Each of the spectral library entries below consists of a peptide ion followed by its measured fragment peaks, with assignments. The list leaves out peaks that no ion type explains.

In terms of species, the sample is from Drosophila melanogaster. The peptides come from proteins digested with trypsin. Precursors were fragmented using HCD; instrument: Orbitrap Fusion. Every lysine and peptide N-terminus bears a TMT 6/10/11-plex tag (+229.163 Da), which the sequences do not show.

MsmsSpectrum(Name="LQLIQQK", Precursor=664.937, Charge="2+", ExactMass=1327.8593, mz=np.array([230.170, 315.259, 343.254, 376.276, 443.317, 471.313, 504.334, 556.402, 584.397, 615.366, 632.393, 656.423, 697.481, 745.477, 825.540, 858.562, 953.599, 969.593, 986.620]), intensity=np.array([999, 164, 254, 459, 47, 305, 135, 82, 239, 58, 199, 65, 181, 139, 96, 103, 48, 32, 125]), ion=["intact tag", "a1", "b1", "y1", "a2", "b2", "y2", "a3", "b3", "y3-NH3", "y3", "precursor-NH3++", "b4", "y4", "b5", "y5", "b6", "y6-NH3", "y6"])
Estimated probability: 0.99

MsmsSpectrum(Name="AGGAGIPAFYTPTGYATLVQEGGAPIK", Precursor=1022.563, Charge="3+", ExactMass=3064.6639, mz=np.array([120.081, 136.075, 169.097, 171.113, 181.097, 199.107, 215.139, 230.170, 238.118, 256.128, 258.108, 268.165, 301.207, 316.164, 376.274, 415.249, 419.191, 458.292, 486.287, 489.358, 490.228, 543.307, 580.275, 586.411, 591.275, 628.396, 656.391, 657.446, 714.469, 753.444, 771.490, 796.485, 824.480, 882.523, 900.534, 943.554, 971.549, 1011.565, 1028.592, 1106.616, 1127.659, 1134.611, 1207.662, 1217.651, 1218.652, 1235.659, 1240.742, 1341.788]), intensity=np.array([60, 105, 56, 33, 27, 56, 26, 194, 82, 65, 35, 26, 28, 81, 388, 25, 52, 26, 68, 53, 42, 392, 23, 860, 45, 308, 999, 119, 100, 24, 300, 32, 255, 37, 150, 44, 243, 82, 150, 37, 96, 194, 37, 29, 32, 311, 37, 29]), ion=["imm. F", "imm. Y", "int(PA)", "int(GI)", "int(TP-H2O)", "int(TP)", "int(TL)", "intact tag", "int(PTG-H2O)", "int(PTG)", "int(QE)", "int(GIP)", "b1", "int(PAF)", "y1", "b3", "int(PTGY)", "a4", "b4", "y2", "int(PTGYA)", "b5", "int(PAFYT)", "y3", "int(PTGYAT)", "a6", "b6", "y4", "y5", "b7", "y6", "a8", "b8", "y7-H2O", "y7", "a9", "b9", "y8-NH3", "y8", "a10", "y9", "b10", "a11", "b11-H2O", "b11-H2O iso1", "b11", "y10", "y11"])
Estimated probability: 0.99